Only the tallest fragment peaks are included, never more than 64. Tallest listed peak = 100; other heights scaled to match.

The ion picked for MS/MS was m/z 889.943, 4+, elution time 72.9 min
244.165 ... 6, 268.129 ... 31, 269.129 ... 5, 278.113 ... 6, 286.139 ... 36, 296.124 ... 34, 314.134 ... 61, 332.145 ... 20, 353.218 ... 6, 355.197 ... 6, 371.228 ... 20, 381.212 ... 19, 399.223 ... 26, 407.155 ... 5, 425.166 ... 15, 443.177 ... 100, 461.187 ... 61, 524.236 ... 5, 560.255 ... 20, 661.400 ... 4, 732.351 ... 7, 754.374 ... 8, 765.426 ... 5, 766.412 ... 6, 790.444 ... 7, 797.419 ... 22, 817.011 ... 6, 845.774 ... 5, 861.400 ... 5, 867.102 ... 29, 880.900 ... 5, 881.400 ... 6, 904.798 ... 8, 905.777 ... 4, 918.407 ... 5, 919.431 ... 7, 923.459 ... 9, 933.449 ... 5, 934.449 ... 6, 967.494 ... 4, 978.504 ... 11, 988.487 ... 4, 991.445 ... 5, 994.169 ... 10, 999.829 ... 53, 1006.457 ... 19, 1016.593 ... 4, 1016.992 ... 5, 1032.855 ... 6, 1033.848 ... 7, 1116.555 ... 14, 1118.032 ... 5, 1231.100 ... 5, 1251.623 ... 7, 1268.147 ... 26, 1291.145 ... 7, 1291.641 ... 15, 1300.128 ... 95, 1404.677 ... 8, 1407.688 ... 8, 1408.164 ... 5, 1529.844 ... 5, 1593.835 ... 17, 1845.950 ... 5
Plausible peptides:
#1 [Acetyl]-STTEVPSTLPGNVSLADHDPAM[Oxidation]FDLIEKEKTR (90%)
Elemental formula: C153H246N40O55S; Share of listed intensity explained: 72%; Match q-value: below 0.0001; Species: Ectocarpus siliculosus; Observed mass: 3555.743 Da; Residues whose order the peaks leave open: S1-T3, S7-T8, G11-V13, S14-D17, H18-D19, P20-D24, K28-R32
Ion assignments: 268.13 = int(PST-H2O) | 286.14 = int(PST) | 314.13 = b_3-H2O | 332.15 = b_3 | 353.22 = int(IEK-H2O) | 371.23 = int(IEK) | 399.22 = int(PSTL) | 443.18 = b_4-H2O | 461.19 = b_4 | 560.26 = b_5 | 661.40 = y_5 | 790.44 = y_6 | 797.42 = y_13^2+ | 867.10 = y_23^3+ | 904.80 = y_24^3+ | 923.46 = y_15^2+ | 967.49 = y_26^3+ | 999.83 = y_27^3+ | 1016.59 = y_8 | 1032.86 = y_28^3+ | 1116.56 = y_19^2+ | 1251.62 = y_22^2+ | 1268.15 = y_23-CH4SO^2+ | 1291.15 = y_23-H2O^2+ | 1291.64 = y_23-NH3^2+ | 1300.13 = y_23^2+ | 1593.84 = y_13 | 1845.95 = y_15

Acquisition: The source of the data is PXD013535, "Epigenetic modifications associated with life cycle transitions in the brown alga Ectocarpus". Taxonomy: Ectocarpus siliculosus. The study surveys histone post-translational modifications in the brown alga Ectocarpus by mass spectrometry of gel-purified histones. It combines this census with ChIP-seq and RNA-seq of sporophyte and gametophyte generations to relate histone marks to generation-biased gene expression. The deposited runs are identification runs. Recorded for this sample: strain: Ec32; material: histones from isolated nuclei; extract: acid-extracted histones, SDS-PAGE gel band, protease digest. The protease here was trypsin. Instrument and fragmentation method: Q Exactive HF-X, HCD.